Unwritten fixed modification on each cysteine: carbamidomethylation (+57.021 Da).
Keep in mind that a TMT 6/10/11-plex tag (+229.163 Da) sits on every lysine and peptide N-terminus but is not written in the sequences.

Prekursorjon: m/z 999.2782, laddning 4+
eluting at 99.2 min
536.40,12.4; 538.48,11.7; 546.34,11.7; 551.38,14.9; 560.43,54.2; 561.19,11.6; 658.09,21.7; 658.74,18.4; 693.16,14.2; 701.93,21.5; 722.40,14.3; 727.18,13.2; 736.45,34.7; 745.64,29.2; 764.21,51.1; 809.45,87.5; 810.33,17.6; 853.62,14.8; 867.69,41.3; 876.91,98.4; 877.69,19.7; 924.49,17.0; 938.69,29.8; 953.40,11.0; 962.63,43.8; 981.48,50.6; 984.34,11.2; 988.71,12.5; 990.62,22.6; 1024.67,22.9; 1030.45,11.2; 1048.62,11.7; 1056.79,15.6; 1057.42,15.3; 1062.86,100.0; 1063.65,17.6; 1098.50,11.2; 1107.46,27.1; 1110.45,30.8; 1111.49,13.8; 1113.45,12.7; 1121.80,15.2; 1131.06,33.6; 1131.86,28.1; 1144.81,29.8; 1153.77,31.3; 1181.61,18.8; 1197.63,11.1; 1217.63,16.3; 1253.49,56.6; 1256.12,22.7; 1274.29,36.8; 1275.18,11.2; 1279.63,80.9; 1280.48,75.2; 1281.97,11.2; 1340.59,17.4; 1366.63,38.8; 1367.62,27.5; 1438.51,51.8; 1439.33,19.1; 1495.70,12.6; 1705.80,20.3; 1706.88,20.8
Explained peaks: y2 (536.40), y4 (722.40), y5 (809.45), y6 (924.49), y7 (981.48), y8 (1110.45), y9 (1181.61), y11 (1366.63), y12 (1495.70), y14 (1705.80), y14²⁺ (853.62), y17²⁺ (1131.06), y19²⁺ (1253.49), y21²⁺ (1340.59), y23²⁺ (1438.51), y25³⁺ (1107.46), y28³⁺ (1217.63), b6²⁺ (560.43), b8²⁺ (658.74), b9²⁺ (701.93), b10²⁺ (745.64), b12²⁺ (867.69), b15³⁺ (764.21), b18³⁺ (876.91), b20³⁺ (938.69), b21³⁺ (962.63), b24³⁺ (1062.86), b27³⁺ (1153.77), y5+i (810.33), y8+i (1111.49), y11+i (1367.62), y14+i (1706.88)
Match: DTTQSKPVSSPFPTKPLEGQAEGDSGECK, 0.99
Modifications: only the fixed ones
Calculated mass: 3993.0813 Da
Share of listed intensity explained: 63%
Backbone bonds with an ion: 17 of 28
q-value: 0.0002
Residues the ladder does not order: T2-Q4, S5-K6, P7-V8, P11-F12, P13-K15, P16-L17, G19-Q20, G26-E27, C28-K29

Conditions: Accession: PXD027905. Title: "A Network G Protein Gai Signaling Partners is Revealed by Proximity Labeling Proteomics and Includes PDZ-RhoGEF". Organism: Homo sapiens. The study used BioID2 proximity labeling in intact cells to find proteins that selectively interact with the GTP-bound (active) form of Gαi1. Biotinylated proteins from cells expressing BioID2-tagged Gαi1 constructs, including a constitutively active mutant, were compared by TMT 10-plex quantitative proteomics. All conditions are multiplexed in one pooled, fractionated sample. Enzyme used for proteolysis: trypsin. The peptide ions were fragmented by CID; the mass spectrometer was Orbitrap Fusion. Fragments were measured at unit resolution, so match them within 0.5 m/z.